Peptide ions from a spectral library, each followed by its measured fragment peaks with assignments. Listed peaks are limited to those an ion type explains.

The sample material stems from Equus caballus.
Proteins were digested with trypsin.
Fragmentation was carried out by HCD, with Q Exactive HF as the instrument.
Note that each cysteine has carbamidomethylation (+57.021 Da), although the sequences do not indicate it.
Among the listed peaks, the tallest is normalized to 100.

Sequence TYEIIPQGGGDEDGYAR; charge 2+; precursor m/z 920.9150
{1334.60, 7} <y13>
{1221.51, 100} <y12>
{1204.50, 5} <y12-H2O iso1>
{1203.51, 4} <y12-H2O>
{1124.46, 3} <y11>
{939.38, 3} <y9>
{710.31, 9} <y6>
{620.32, 3} <b5>
{611.26, 14} <y12²⁺>
{602.75, 4} <y12-NH3²⁺>
{581.27, 4} <y5>
{507.25, 27} <b4>
{489.24, 5} <b4-H2O>
{479.25, 11} <a4>
{466.24, 24} <y4>
{406.20, 4} <YEI internal>
{394.16, 64} <b3>
{376.15, 3} <b3-H2O>
{293.11, 6} <YE internal>
{265.12, 28} <b2>
{243.13, 5} <EI internal>
{237.12, 20} <a2>
{226.12, 9} <PQ internal>
{215.14, 7} <EI-CO internal>
{175.12, 11} <y1>
{136.08, 6} <immonium Y>
{101.07, 3} <immonium Q>
Confidence: strong

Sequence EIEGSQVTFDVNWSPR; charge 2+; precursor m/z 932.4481
{1220.59, 50} <y10>
{1121.54, 80} <y9>
{1020.48, 35} <y8>
{873.41, 29} <y7>
{758.39, 28} <y6>
{359.20, 27} <y3>
{243.14, 37} <b2>
{215.14, 85} <a2>
{175.12, 100} <y1>
{159.09, 41} <immonium W>
{120.08, 80} <immonium F>
{102.06, 27} <a1>
{101.07, 47} <immonium Q>
Confidence: very strong